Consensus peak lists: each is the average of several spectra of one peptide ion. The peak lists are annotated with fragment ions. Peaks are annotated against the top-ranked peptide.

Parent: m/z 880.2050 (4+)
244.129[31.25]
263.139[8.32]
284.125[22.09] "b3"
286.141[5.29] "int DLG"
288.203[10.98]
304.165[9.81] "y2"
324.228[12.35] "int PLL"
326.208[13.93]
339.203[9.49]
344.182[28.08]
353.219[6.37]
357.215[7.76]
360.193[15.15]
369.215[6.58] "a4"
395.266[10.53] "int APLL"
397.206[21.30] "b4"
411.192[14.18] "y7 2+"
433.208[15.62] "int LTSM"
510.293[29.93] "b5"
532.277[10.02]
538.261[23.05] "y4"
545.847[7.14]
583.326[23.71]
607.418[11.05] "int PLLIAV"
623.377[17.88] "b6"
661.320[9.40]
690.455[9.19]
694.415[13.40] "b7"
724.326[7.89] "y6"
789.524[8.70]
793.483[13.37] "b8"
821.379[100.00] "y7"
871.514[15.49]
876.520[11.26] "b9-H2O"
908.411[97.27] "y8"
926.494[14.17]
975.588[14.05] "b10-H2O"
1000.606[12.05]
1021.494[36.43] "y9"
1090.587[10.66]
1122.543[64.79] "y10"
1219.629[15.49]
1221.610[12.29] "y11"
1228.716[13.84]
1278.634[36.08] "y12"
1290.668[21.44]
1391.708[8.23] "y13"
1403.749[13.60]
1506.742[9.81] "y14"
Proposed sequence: DAPLLIAVTVLTSMEASDLADLGVTLSPADYAER
Reliability: 99%
Elemental formula: C154H253N37O54S | Theoretical neutral mass: 3516.7909 Da | Share of listed intensity explained: 66% | Bonds covered: 17 of 33

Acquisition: This one is from Escherichia coli. The fragments were produced by HCD.